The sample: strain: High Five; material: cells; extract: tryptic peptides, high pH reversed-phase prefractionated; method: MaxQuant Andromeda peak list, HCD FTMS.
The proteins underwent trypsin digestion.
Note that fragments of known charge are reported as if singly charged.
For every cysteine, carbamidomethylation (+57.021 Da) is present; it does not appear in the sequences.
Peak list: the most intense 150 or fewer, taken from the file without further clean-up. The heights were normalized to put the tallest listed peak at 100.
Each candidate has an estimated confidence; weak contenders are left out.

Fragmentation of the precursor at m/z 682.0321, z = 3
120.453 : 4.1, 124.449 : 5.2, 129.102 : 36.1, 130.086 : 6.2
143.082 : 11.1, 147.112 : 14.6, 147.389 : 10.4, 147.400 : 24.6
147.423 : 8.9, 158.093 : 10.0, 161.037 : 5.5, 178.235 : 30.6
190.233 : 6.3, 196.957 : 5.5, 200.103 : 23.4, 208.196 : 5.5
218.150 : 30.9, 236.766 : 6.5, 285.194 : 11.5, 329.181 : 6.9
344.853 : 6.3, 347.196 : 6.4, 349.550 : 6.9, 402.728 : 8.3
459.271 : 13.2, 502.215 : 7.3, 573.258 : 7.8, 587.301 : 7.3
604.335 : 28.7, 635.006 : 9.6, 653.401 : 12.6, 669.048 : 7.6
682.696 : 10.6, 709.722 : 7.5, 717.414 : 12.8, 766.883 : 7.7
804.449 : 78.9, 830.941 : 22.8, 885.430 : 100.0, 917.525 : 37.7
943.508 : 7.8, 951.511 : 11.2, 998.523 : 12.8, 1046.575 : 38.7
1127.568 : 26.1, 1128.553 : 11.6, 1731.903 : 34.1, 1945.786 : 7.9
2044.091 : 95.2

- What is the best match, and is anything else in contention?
  AAGLAKEEDIELSLKEEAK
Match confidence: very high, 99%

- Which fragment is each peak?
  129.10: y1-H2O, 130.09: y1-NH3, 143.08: b2, 147.11: y1, 200.10: b3, 218.15: y2, 329.18: y3-H2O, 347.20: y3, 402.73: y7++, 459.27: y8++, 502.22: internal KEED, 587.30: y5-NH3, 604.34: y5, 717.41: y6, 766.88: y13++, 804.45: y7, 830.94: y14++, 885.43: b9, 917.53: y8, 951.51: y17++, 998.52: b10, 1046.58: y9, 1127.57: b11, 1731.90: y15, 2044.09: precursor